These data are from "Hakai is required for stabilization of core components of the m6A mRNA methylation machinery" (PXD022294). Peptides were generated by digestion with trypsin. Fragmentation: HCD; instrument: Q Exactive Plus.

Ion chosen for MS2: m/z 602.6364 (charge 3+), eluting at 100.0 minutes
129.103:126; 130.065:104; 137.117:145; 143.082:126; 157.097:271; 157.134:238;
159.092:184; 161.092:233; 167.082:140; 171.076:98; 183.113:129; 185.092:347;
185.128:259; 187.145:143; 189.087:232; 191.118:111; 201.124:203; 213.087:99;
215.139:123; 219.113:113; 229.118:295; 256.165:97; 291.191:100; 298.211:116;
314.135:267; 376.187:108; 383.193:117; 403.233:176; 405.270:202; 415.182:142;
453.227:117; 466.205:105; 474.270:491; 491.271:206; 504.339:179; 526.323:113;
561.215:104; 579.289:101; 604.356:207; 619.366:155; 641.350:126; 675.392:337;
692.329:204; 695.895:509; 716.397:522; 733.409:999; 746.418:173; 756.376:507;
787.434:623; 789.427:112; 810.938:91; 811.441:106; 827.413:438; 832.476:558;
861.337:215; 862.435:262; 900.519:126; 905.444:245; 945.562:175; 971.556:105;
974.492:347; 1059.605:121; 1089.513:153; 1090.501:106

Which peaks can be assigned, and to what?
mz,ion
405.270,y3 +HLK(+8)
504.339,y4 +V
619.366,y5 +D
733.409,y6 +N
832.476,y7 +V
945.562,y8 +L
1059.605,y9 +N
189.087,b2 +TS
561.215,b5 +EQD
861.337,b7 +WN
137.117,y1-H2O
171.076,b2-H2O
161.092,a2
466.205,internal NDVH
159.092,immonium W

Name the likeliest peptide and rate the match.
TSEQDWNLVNDVHLK(+8)
Match probability: 99%

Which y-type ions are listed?
y3, y4, y5, y6, y7, y8 and y9.

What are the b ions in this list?
b2, b5 and b7.